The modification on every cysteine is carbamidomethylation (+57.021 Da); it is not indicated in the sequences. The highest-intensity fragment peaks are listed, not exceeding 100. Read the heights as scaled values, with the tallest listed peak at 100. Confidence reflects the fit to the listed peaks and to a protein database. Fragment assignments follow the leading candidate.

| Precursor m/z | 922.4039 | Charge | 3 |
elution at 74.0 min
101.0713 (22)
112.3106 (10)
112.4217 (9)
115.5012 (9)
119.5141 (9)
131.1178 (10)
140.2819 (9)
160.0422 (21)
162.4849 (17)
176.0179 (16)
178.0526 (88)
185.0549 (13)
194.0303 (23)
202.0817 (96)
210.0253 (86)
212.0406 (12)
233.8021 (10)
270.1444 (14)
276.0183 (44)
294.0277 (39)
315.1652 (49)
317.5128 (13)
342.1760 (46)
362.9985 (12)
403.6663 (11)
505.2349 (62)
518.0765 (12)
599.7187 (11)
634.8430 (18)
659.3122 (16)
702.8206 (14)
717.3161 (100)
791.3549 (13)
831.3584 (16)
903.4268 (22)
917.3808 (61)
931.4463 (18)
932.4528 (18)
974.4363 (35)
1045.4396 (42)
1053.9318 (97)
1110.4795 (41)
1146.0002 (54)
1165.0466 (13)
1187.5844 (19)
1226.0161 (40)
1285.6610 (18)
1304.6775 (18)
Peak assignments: 505.2349 y(4), 717.3161 y(6) +PN[Deamidated], 831.3584 y(14) 2+, 917.3808 y(16) 2+ +GD, 1053.9318 y(18) 2+ +CI, 1110.4795 y(19) 2+ +L, 1146.0002 y(20) 2+ +A, 1226.0161 y(21) 2+ +C, 202.0817 b(2) +SN, 315.1652 b(3) +L, 659.3122 b(6) +CAL, 1045.4396 y(18)-NH3 2+, 185.0549 b(2)-NH3, 101.0713 imm. Q
Best match: SNLCALCIGDEQGENKCVPN[Deamidated]SNER (very likely, 90%)
Modifications: deamidation on N20
Molecular formula: C108H177N35O44S3
Theoretical neutral mass: 2764.1851 Da
Error: +1.7 ppm
Organism: Homo sapiens

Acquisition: The sample material stems from Homo sapiens. Conditions of this sample: material: UPS1 protein standard spike-in; dose: 300 fmol UPS1; method: Q Exactive shotgun LC-MS/MS. Digested with trypsin. Fragmentation = HCD.